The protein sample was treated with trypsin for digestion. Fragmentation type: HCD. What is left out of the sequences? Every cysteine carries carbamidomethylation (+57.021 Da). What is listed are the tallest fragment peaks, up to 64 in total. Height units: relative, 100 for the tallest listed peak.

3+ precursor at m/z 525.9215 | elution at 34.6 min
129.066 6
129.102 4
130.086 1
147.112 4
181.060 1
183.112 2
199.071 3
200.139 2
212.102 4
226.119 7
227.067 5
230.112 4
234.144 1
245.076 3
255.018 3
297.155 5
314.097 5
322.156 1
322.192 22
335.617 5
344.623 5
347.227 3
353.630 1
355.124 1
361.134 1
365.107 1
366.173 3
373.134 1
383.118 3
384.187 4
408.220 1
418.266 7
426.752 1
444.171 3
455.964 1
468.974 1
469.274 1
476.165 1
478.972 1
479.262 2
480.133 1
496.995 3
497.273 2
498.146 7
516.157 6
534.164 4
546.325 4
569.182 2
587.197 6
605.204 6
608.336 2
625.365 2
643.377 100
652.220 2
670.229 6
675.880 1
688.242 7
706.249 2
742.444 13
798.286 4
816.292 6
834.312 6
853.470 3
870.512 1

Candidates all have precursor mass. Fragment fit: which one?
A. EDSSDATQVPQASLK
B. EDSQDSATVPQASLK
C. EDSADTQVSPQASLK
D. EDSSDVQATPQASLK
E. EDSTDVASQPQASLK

Option A: EDSSDATQVPQASLK. b and y ions matched in the spectrum: 13 for A, 9 for B, 7 for C, 8 for D and 7 for E.

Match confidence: very strong, 99%
Fragment matches: y1-H2O 129.102, y1-NH3 130.086, y1 147.112, internal-TQ-H2O 212.102, internal-PQ 226.119, b2-H2O 227.067, internal-TQ 230.112, b2 245.076, internal-PQA 297.155, b3-H2O 314.097, y6++ 322.192, y3 347.227, internal-SSDA 361.134, internal-PQAS 384.187, y4 418.266, y8-H2O++ 426.752, internal-PQASL 497.273, b5-H2O 516.157, b5 534.164, y5 546.325, b6-H2O 587.197, b6 605.204, y6-H2O 625.365, y6 643.377, b7-H2O 688.242, b7 706.249, y7 742.444, b8-H2O 816.292, b8 834.312, y8-NH3 853.470, y8 870.512